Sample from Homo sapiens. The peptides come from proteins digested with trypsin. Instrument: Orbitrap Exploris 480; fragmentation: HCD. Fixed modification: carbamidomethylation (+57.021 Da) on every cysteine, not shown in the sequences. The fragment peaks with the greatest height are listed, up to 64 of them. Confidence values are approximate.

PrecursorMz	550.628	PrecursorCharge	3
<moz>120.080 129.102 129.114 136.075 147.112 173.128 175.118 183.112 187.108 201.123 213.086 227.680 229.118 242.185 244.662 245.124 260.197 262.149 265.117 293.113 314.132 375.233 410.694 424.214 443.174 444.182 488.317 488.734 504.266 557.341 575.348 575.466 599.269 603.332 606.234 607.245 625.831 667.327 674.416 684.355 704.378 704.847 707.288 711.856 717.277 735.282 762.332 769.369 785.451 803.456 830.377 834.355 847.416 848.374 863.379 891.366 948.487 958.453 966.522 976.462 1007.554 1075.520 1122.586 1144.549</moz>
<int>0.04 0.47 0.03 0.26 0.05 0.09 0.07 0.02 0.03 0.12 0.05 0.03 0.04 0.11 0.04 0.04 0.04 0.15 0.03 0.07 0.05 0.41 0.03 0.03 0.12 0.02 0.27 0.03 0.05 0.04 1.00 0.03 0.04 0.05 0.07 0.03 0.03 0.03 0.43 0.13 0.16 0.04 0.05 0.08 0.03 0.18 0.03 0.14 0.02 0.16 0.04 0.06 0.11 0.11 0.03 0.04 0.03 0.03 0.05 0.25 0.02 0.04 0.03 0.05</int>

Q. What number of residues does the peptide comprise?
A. Length: 14 residues.

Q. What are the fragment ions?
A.
- y5, 575.348
- y6, 674.416
- y3, 375.233
- y4, 488.317
- imm(Y), 136.075
- b8, 976.462
- int. PDTEYE, 735.282
- y7, 803.456
- y2, 262.149
- b6, 684.355
- int. SL, 201.123
- int. PDTE, 443.174
- b7, 847.416
- b2, 242.185
- int. SL-CO, 173.128
- int. PDTEY, 606.234
- int. EY, 293.113
- y1, 175.118
- y8, 966.522
- int. PDT, 314.132
- int. PD, 213.086
- b10-H2O, 1144.549
- y5-H2O, 557.341
- y2-NH3, 245.124
- y12^2+, 704.847
- b9, 1075.520
- y4^2+, 244.662
- int. EV, 229.118
- b6-NH3, 667.327
- b8-H2O, 958.453
- int. VS, 187.108
- b8^2+, 488.734
- imm(R), 129.114
- int. EY-CO, 265.117
- b7^2+, 424.214
- y7-H2O, 785.451
- int. SL-H2O, 183.112

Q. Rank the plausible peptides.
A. LKPDTEYEVSLISR (high)

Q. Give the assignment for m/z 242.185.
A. The peak at m/z 242.185 belongs to b2, i.e. the first 2 residues (LK), charge 1+.

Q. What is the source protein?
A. Tenascin (TNC, P24821), residues 863 to 876.

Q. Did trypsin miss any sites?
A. No missed sites.

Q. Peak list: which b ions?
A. b2, b6, b7, b8 and b9.